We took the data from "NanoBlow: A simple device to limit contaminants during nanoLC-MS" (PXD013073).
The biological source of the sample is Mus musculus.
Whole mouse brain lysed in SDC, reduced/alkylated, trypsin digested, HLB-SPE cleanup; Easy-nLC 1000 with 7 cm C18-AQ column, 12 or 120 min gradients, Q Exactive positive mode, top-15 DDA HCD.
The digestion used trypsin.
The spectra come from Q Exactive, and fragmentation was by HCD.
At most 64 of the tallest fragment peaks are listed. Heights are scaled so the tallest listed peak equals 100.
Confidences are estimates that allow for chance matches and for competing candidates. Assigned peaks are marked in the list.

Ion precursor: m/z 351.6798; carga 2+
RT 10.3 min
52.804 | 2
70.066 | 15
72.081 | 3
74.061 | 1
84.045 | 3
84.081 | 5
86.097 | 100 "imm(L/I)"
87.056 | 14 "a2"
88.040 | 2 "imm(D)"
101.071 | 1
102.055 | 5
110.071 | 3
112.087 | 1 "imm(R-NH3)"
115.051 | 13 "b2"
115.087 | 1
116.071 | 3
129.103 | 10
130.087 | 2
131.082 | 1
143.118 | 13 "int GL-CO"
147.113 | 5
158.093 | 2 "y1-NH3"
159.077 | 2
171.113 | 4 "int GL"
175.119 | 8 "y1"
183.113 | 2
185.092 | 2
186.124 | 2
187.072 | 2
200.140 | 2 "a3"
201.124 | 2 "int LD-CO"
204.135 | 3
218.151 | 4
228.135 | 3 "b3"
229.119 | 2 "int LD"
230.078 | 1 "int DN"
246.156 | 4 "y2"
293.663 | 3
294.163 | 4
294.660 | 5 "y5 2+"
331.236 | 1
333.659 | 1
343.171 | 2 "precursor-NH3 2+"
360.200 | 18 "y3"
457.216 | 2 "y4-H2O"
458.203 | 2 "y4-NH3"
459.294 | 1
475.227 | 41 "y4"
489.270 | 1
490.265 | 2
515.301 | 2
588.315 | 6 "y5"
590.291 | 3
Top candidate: GGLDNAR
Confidence in the match: very strong, 99%
Modified residues: none
Elemental formula: C27H47N11O11
Calculated monoisotopic mass: 701.3457 Da
Precursor mass error: -0.9 ppm
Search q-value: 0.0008
Protein match: Glutamine synthetase (Glul, P15105)
Residues: 292-298
Measured neutral mass: 701.345 Da